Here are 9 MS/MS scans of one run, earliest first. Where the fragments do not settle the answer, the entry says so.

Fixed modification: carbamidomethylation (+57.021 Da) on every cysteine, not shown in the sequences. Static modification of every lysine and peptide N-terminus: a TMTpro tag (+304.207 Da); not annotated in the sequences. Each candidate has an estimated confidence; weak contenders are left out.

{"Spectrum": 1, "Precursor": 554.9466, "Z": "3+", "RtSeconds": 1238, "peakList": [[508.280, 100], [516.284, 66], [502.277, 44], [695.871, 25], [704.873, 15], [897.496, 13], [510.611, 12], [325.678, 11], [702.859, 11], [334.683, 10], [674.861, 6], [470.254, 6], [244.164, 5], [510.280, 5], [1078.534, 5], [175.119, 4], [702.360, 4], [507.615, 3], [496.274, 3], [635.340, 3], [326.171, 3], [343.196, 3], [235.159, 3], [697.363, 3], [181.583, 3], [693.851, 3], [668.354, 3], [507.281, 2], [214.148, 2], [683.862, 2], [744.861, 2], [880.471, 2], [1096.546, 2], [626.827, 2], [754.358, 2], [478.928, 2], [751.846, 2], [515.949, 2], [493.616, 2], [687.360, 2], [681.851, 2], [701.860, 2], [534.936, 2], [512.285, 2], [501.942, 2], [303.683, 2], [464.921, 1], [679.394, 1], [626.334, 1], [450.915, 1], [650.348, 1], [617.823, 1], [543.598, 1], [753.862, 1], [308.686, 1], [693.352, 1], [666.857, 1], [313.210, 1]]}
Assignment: STSVSNS(ph)ERRR (probable)
Calculated mass: 1661.8171 Da; Error: +0.5 ppm; Observed mass: 1661.818 Da
Ions assigned:
m/z 175.119: y1+
m/z 244.164: y3++
m/z 308.686: y4++
m/z 313.210: y2-H2O+
m/z 343.196: y5-H3PO4++
m/z 617.823: b9-H3PO4++
m/z 679.394: b4+
m/z 695.871: b10-H3PO4++
m/z 744.861: b10++
m/z 880.471: b6+
m/z 1078.534: b8-H3PO4+

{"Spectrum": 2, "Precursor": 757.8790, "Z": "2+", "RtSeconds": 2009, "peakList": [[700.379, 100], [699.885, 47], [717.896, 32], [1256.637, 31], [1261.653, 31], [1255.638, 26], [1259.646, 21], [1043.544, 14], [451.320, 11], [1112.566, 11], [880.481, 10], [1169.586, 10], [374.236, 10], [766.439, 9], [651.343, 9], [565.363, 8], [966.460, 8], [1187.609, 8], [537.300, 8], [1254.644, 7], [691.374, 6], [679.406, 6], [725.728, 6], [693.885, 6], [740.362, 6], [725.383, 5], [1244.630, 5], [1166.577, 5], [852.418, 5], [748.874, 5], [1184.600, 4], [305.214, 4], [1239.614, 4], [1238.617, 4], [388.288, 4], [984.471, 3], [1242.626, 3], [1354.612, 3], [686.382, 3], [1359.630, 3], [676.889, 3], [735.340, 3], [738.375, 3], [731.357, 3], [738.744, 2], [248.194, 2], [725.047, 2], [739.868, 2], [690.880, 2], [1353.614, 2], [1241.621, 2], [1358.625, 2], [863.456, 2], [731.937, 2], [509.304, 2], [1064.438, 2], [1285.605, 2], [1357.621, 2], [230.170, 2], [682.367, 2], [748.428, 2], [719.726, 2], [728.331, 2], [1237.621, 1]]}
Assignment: S(ph)YNSNNK (confident)
Calculated mass: 1513.7423 Da; Error: +0.7 ppm; Observed mass: 1513.743 Da
Ions assigned:
m/z 305.214: whole tag
m/z 451.320: y1+
m/z 537.300: b2-H3PO4+
m/z 565.363: y2+
m/z 651.343: b3-H3PO4+
m/z 679.406: y3+
m/z 738.375: b4-H3PO4+
m/z 748.428: y4-H2O+
m/z 748.874: p-H2O++
m/z 766.439: y4+
m/z 852.418: b5-H3PO4+
m/z 863.456: y5-NH3+
m/z 880.481: y5+
m/z 966.460: b6-H3PO4+
m/z 1043.544: y6+
m/z 1064.438: b6+

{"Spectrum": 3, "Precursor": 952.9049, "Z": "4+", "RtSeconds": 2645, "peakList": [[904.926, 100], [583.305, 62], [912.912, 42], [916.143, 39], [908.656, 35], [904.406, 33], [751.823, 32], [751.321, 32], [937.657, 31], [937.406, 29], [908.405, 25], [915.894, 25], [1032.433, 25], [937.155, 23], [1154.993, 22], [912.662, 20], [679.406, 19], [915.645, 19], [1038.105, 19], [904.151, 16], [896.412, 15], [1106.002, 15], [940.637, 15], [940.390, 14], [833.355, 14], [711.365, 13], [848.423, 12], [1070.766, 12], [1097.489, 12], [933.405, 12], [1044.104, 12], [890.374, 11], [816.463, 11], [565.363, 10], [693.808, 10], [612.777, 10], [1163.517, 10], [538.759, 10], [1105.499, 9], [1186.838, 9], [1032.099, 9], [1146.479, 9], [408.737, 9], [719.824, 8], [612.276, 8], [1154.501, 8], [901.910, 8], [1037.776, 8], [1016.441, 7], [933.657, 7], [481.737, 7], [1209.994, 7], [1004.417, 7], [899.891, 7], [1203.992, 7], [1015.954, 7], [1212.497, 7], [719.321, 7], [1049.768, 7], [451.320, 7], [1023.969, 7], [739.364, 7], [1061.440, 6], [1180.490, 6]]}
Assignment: YDQHNNM(ox)YDYNNNNNNS(ph)NAYEHNNK (likely) or YDQHNNM(ox)YDYNNNNNNSNAY(ph)EHNNK (unlikely) or YDQHNNM(ox)YDY(ph)NNNNNNSNAYEHNNK (unlikely)
The doubt is over which residue is modified.
Protein: Pre-mRNA-splicing regulator, putative (PF3D7_1230800, Q8I5B2); Position in protein: 325-349; Protein's organism: Plasmodium falciparum; Observed mass: 3807.590 Da
Ions assigned (first sequence):
m/z 408.737: y4++
m/z 451.320: y1+
m/z 481.737: b5++
m/z 538.759: b6++
m/z 565.363: y2+
m/z 583.305: b2+
m/z 612.276: b7++
m/z 612.777: b7++ iso1
m/z 679.406: y3+
m/z 693.808: b8++
m/z 711.365: b3+
m/z 751.321: b9++
m/z 751.823: b9++ iso1
m/z 816.463: y4+
m/z 848.423: b4+
m/z 1023.969: y15-H3PO4++
m/z 1105.499: y16-H3PO4++
m/z 1106.002: y16-H3PO4++ iso1

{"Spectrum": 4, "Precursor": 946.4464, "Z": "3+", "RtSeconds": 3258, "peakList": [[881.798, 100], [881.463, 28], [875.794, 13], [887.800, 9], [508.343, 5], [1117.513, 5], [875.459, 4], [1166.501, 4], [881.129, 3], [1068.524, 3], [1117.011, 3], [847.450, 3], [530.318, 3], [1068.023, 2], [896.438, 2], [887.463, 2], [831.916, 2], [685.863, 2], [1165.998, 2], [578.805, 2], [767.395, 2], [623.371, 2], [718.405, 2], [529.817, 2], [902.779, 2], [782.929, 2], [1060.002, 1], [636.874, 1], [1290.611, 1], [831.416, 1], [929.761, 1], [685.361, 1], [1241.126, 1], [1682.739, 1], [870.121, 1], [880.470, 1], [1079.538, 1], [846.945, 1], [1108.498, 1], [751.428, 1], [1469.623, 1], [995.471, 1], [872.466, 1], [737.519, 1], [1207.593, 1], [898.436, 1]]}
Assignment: KHS(ph)DNVYEES(ph)EQDGK (probable)
Calculated mass: 2836.3139 Da; Error: +1.2 ppm; Protein: Uncharacterized protein (PF3D7_0212500, O96205); Position in protein: 43-57; Protein's organism: Plasmodium falciparum; Observed mass: 2836.317 Da
Ions assigned:
m/z 508.343: y2+
m/z 529.817: b4-H3PO4++
m/z 578.805: b4++
m/z 623.371: y3+
m/z 685.361: b6++
m/z 685.863: b6++ iso1
m/z 737.519: b1+
m/z 751.428: y4+
m/z 831.416: b8++
m/z 831.916: b8++ iso1
m/z 846.945: b9-H3PO4++
m/z 880.470: y5+

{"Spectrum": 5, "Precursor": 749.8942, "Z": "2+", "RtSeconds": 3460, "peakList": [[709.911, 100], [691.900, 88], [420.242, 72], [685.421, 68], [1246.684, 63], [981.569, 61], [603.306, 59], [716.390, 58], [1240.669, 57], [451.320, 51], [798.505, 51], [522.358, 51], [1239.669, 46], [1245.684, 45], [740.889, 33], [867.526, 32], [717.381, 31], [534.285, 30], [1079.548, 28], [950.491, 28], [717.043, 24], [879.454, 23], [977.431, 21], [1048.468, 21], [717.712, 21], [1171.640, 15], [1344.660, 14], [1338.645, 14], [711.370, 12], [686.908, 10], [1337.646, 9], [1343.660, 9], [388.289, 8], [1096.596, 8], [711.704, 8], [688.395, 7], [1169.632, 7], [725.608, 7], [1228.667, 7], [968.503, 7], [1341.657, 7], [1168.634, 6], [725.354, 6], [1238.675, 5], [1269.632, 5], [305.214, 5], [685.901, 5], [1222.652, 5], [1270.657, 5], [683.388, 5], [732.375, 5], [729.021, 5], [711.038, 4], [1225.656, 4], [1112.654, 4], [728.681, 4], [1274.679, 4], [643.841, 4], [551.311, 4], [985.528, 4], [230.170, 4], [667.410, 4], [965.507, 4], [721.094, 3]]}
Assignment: DNS(ph)IYAK (confident)
Calculated mass: 1497.7726 Da; Error: +0.9 ppm; Protein: Metacaspase-2 (MCA2, Q8IL84); Position in protein: 1155-1161; Protein's organism: Plasmodium falciparum; Observed mass: 1497.774 Da
Ions assigned:
m/z 305.214: whole tag
m/z 420.242: b1+
m/z 451.320: y1+
m/z 522.358: y2+
m/z 534.285: b2+
m/z 603.306: b3-H3PO4+
m/z 667.410: y3-H2O+
m/z 685.421: y3+
m/z 716.390: b4-H3PO4+
m/z 740.889: p-H2O++
m/z 798.505: y4+
m/z 867.526: y5-H3PO4+
m/z 879.454: b5-H3PO4+
m/z 950.491: b6-H3PO4+
m/z 965.507: y5+
m/z 977.431: b5+
m/z 981.569: y6-H3PO4+
m/z 1048.468: b6+
m/z 1079.548: y6+

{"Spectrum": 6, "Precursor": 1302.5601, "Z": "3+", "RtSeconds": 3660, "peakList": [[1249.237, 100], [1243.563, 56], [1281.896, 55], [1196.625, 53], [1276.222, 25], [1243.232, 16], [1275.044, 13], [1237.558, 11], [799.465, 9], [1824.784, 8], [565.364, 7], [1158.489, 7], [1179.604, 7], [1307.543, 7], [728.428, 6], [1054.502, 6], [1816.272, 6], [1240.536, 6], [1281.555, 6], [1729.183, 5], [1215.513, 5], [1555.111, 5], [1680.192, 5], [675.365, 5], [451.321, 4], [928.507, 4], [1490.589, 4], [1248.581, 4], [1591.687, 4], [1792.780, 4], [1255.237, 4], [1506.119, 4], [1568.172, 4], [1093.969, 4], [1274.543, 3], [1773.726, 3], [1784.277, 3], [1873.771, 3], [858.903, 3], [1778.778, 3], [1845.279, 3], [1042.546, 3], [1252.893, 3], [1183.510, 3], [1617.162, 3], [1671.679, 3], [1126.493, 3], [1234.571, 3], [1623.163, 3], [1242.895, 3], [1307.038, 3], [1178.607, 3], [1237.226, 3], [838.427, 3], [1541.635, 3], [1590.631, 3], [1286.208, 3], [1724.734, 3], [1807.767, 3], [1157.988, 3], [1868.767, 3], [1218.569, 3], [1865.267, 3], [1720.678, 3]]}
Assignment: GPSEYSEYNRNNM(ox)CYENNS(ph)PGNEAYNK (probable)
Calculated mass: 3904.6591 Da; Error: -0.2 ppm; Protein: Replication protein A1, large subunit (PF3D7_0409600, Q9U0J0); Position in protein: 375-401; Protein's organism: Plasmodium falciparum; Observed mass: 3904.658 Da
Ions assigned:
m/z 451.321: y1+
m/z 565.364: y2+
m/z 675.365: b4+
m/z 728.428: y3+
m/z 799.465: y4+
m/z 838.427: b5+
m/z 928.507: y5+
m/z 1042.546: y6+
m/z 1054.502: b7+
m/z 1157.988: b16++
m/z 1158.489: b16++ iso1
m/z 1178.607: y8-H2O+
m/z 1179.604: y8-NH3+
m/z 1196.625: y8+
m/z 1671.679: y24-H2O++

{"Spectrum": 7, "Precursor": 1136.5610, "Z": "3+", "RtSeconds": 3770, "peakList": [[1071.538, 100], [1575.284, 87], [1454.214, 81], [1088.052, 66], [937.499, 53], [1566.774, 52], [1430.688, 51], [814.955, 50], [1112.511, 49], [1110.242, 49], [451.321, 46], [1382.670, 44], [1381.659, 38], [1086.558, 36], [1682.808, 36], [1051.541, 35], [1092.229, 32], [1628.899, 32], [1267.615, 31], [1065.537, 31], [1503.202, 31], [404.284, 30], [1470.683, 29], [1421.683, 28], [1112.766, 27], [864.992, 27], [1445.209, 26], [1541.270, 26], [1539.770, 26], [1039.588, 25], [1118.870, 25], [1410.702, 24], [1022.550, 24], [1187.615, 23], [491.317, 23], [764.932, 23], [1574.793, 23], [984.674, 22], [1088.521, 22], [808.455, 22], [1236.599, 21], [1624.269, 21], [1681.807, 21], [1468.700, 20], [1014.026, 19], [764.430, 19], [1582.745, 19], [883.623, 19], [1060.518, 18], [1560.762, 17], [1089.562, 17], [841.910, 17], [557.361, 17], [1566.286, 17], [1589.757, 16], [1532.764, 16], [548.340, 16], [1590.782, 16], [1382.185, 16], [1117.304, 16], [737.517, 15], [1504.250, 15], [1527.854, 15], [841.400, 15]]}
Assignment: VSGPYENSENSNVTSES(ph)EETKK (possible) or VSGPYENSENSNVTS(ph)ESEETKK (unlikely)
The doubt is over which residue is modified.
Observed mass: 3406.661 Da
Ions assigned (first sequence):
m/z 404.284: b1+
m/z 451.321: y1+
m/z 491.317: b2+
m/z 548.340: b3+
m/z 557.361: y4++
m/z 764.430: y8-H3PO4++
m/z 764.932: y8-H3PO4++ iso1
m/z 808.455: b5+
m/z 814.955: y9-H3PO4++
m/z 883.623: y2+
m/z 937.499: b6+
m/z 984.674: y3+
m/z 1014.026: y12++
m/z 1051.541: b7+
m/z 1267.615: b9+
m/z 1381.659: b10+
m/z 1382.670: b10+ iso1
m/z 1421.683: y19-H2O++
m/z 1430.688: y19++
m/z 1468.700: b11+
m/z 1470.683: b21-NH3++
m/z 1527.854: y8-H3PO4+
m/z 1582.745: b12+
m/z 1628.899: y9-H3PO4+
m/z 1681.807: b13+
m/z 1682.808: b13+ iso1

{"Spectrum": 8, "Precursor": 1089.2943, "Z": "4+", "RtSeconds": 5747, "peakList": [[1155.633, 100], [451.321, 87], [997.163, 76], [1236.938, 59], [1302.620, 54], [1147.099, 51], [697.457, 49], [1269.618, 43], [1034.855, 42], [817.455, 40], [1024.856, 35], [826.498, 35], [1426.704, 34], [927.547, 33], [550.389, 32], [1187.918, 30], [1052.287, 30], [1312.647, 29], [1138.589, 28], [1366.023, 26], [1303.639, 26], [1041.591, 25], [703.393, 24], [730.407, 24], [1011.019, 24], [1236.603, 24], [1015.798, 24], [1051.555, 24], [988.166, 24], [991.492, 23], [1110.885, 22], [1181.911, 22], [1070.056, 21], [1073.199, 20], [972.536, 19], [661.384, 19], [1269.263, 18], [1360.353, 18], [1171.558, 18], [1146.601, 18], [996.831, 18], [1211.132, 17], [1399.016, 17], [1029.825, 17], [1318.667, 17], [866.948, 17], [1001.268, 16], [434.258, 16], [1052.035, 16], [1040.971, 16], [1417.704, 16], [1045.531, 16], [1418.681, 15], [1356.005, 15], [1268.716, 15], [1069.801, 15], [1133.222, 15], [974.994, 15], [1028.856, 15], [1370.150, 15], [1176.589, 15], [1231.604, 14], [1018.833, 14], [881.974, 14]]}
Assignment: ENIS(ph)IEKNDEEESAIQNTSEHINNTEFVK (confident)
Calculated mass: 4353.1471 Da; Error: +0.2 ppm; Protein: Proteasome activator complex subunit 4, putative (PF3D7_0812100, Q8IAV6); Position in protein: 1699-1727; Protein's organism: Plasmodium falciparum; Observed mass: 4353.148 Da
Ions assigned:
m/z 434.258: b1+
m/z 451.321: y1+
m/z 550.389: y2+
m/z 661.384: b3+
m/z 697.457: y3+
m/z 703.393: y9++
m/z 730.407: b4-H3PO4+
m/z 817.455: b9-H3PO4++
m/z 826.498: y4+
m/z 881.974: b10-H3PO4++
m/z 927.547: y5+
m/z 972.536: b6-H3PO4+
m/z 1011.019: b12-H3PO4++
m/z 1041.591: y6+
m/z 1146.601: b15-H3PO4++
m/z 1155.633: y7+
m/z 1268.716: y8+
m/z 1269.618: y27+++
m/z 1303.639: y20-NH3++

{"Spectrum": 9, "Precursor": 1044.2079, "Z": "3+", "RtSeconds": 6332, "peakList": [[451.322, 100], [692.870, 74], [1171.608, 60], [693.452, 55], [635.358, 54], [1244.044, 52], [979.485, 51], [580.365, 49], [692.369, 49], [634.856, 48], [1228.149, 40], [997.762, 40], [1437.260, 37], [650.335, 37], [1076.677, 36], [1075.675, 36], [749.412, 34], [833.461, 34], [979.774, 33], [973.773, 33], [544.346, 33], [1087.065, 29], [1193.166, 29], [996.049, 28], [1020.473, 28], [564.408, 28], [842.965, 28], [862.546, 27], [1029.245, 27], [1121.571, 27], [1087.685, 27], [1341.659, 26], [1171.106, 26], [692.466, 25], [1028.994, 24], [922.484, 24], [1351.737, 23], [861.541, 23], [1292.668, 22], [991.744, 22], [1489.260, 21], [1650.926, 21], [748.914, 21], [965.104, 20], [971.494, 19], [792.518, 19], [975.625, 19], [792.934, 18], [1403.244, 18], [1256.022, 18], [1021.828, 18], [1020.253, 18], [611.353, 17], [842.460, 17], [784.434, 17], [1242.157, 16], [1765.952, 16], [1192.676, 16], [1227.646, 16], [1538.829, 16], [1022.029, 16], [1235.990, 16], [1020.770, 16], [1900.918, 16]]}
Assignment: ETDKADDISVCDTIS(ph)VIEK (probable)
Calculated mass: 3129.5974 Da; Error: +1.4 ppm; Protein: Polyadenylate-binding protein-interacting protein 1, putative (PF3D7_1107300, Q8IIS9); Position in protein: 2019-2037; Protein's organism: Plasmodium falciparum; Observed mass: 3129.602 Da
Ions assigned:
m/z 451.322: y1+
m/z 580.365: y2+
m/z 634.856: b6++
m/z 635.358: b6++ iso1
m/z 650.335: b3+
m/z 692.369: b7++
m/z 692.870: b7++ iso1
m/z 693.452: y3+
m/z 748.914: b8++
m/z 749.412: b8++ iso1
m/z 792.518: y4+
m/z 861.541: y5-H3PO4+
m/z 979.485: b12++
m/z 1075.675: y7-H3PO4+
m/z 1076.677: y7-H3PO4+ iso1

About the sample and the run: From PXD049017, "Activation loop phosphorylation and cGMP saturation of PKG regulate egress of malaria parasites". The analysed material came from Plasmodium falciparum 3D7. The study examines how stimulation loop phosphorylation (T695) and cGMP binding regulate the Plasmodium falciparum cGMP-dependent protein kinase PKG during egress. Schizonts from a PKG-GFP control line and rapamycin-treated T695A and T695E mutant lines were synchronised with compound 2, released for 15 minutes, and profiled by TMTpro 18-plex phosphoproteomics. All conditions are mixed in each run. Recorded for this sample: strain: 3D7; material: schizonts; treatment: compound 2 for 2 h then washout for 15 min; extract: phosphopeptides (SMOAC TiO2 and Fe-NTA), high pH reversed-phase fraction; tmt mix: PKG-GFP control, pkg T695A and pkg T695E lines (rapamycin treated), 3 biological x 2 technical replicates; fraction: 4. Enzymatic digestion was performed using trypsin. Which instrument and fragmentation? Orbitrap Eclipse and CID.